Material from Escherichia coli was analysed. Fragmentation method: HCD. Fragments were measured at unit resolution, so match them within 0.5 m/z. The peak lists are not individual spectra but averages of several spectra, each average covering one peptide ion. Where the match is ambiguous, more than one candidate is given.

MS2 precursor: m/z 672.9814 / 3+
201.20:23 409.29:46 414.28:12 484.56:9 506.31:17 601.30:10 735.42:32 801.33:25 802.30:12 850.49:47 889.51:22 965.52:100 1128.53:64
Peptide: QAEFLNDAYDDVNLYAR [90%]
Elemental formula: C89H129N23O31 | Calculated monoisotopic mass: 2015.9225 Da | Source protein: Ribosomal-protein-serine acetyltransferase (rimL, P13857) | Position in protein: 158-174 | Order not shown by the fragments: Q1-A8, V12-L14, Y15-R17
Fragment ions:
409.29,y3
735.42,y6
801.33,b7-NH3
802.30,b7-NH3 13C
850.49,y7
889.51,b8
965.52,y8
1128.53,y9